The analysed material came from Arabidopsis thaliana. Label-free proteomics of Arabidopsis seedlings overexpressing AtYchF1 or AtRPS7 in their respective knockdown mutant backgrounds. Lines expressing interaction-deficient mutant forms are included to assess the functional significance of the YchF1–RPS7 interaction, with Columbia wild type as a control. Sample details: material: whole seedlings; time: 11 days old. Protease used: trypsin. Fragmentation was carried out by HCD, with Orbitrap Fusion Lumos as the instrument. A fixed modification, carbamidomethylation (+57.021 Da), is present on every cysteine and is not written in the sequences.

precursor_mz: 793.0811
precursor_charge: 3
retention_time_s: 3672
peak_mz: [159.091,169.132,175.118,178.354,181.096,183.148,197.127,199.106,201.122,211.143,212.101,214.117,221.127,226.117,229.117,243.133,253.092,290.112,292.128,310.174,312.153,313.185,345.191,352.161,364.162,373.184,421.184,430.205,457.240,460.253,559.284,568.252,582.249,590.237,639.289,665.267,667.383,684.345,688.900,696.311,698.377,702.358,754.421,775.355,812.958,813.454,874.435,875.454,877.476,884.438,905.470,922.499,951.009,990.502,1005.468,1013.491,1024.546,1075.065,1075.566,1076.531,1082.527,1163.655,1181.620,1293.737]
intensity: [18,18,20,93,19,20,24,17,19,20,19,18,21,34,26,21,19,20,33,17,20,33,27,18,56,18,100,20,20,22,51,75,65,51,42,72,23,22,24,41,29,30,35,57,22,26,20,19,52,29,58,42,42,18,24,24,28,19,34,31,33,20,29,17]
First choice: LIEVDQIYHLACPASPIFYK (confidence 0.90)
Modified residues: only the fixed ones
Error: +1.1 ppm
Share of listed intensity explained: 14%
Backbone bonds with an ion: 8 of 19
Protein: UDP-glucuronic acid decarboxylase 5 (UXS5, Q9SN95)
Protein positions: 91-110
Protein's organism: Arabidopsis thaliana
Neutral mass: 2376.221 Da
Specificity: one end was not made by the enzyme
Stretches of unproven order: L1-Q6, I7-Y8, H9-A11, P13-A14, P16-I17, Y19-K20
Labelled peaks: 310.174 y2, 457.240 y3, 667.383 y5, 698.377 b6, 702.358 y12++, 754.421 y6, 905.470 y8-NH3, 922.499 y8, 1082.527 y9